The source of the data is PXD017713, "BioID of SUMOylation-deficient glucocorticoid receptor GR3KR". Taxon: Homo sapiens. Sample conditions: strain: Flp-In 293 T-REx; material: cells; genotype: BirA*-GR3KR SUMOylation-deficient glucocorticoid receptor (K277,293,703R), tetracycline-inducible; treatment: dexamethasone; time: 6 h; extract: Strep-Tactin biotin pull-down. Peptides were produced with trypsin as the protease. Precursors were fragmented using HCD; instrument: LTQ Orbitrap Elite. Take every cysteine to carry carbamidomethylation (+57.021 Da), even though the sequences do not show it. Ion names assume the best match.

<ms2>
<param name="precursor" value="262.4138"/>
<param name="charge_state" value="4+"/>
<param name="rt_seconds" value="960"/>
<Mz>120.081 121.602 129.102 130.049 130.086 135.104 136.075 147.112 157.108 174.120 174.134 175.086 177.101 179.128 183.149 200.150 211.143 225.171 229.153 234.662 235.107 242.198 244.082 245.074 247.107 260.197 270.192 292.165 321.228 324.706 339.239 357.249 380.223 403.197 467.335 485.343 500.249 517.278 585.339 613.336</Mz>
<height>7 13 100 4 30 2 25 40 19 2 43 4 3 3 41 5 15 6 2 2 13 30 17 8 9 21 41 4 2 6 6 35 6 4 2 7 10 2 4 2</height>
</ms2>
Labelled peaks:
147.112 → y1
260.197 → y2
357.249 → y3
179.128 → y3++
485.343 → y4
324.706 → y5++
270.192 → b2
129.102 → y1-H2O
130.086 → y1-NH3
339.239 → y3-H2O
467.335 → y4-H2O
234.662 → y4-NH3++
380.223 → y6-H2O++
242.198 → a2
183.149 → internal PI-CO
211.143 → internal PI
292.165 → internal YK
136.075 → Imm-Y
Best candidate: RLEYKPIK
Reliability: firm
Precursor error: -2.2 ppm
Share of listed intensity explained: 70%
Cleavages seen: 6 of 7
Protein: Pyruvate carboxylase, mitochondrial (PC, P11498)
Organism: Homo sapiens
Order not shown by the fragments: R1-L2